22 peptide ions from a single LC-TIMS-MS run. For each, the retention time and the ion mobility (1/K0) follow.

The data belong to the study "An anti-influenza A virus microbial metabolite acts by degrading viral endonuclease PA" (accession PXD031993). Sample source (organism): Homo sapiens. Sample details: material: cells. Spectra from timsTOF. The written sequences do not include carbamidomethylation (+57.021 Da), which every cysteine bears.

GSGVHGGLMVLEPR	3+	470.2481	39.8	0.795
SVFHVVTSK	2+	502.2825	21.1	0.837
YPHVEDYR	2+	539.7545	17.8	0.880
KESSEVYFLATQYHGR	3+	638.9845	37.9	0.887
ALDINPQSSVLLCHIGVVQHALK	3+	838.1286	68.4	1.029
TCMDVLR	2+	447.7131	27.1	0.827
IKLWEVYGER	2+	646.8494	48.2	0.975
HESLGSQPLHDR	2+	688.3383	9.0	1.015
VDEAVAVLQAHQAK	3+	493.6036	30.2	0.860
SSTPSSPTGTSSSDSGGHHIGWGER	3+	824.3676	18.9	0.948
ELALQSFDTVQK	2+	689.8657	50.5	0.975
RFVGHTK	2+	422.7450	4.8	0.775
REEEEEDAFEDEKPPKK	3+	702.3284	11.8	0.932
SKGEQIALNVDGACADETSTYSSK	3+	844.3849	35.0	0.976
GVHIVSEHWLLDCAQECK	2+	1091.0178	49.8	1.256
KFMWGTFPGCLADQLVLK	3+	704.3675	82.2	0.898
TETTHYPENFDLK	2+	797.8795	32.9	1.047
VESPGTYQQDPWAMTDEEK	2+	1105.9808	47.8	1.257
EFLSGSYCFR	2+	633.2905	50.6	0.935
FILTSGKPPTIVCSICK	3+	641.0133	56.1	0.854
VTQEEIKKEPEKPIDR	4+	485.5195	9.8	0.828
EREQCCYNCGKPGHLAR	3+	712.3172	7.6	0.895